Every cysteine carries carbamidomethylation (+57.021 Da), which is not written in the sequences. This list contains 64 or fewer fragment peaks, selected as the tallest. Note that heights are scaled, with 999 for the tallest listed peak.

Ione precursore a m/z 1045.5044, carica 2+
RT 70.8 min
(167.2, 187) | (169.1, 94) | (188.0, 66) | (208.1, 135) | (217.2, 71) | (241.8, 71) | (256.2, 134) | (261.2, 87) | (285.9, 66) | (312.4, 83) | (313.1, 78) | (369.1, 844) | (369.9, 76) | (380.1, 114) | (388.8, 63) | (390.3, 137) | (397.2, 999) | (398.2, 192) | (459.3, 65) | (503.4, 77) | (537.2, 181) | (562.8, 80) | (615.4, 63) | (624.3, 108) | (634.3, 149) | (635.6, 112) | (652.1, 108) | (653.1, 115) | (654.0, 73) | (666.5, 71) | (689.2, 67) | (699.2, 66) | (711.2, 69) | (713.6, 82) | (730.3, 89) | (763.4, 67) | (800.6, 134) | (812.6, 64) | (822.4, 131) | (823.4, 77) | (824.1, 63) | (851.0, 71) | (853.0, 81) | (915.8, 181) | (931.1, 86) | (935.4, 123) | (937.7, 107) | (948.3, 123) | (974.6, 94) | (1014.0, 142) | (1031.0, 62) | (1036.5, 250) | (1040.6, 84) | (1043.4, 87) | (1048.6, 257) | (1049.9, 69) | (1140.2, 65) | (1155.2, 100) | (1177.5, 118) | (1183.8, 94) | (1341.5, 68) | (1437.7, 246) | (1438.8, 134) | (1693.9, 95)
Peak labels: y7 822.4 | y8 +I 935.4 | y9 +I 1048.6 | y10 +E 1177.5 | y12 +PY 1437.7 | y13++ +S 763.4 | y16++ +HPA 915.8 | b4 397.2 | b7 +PAS 652.1 | b4-NH3 380.1 | a4 369.1 | a6 537.2 | a7 624.3 | b7-H2O or b12++ 634.3 | b4 13C 398.2 | y7 13C 823.4 | y12 13C 1438.8
Likeliest peptide: DSGHPASPYEIIFLRDSQG picked at isotope +1, medium, 70%; other, very low, 30%

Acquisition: The sample was obtained from Sus scrofa domesticus. Experimental condition: strain: Duroc; material: seminal plasma extracellular vesicles; method: nano-LC C18, Orbitrap Fusion Lumos, positive mode, data-dependent acquisition. The protease here was trypsin. Dissociation method: HCD. The fragment scans are low resolution (about ±0.5 m/z).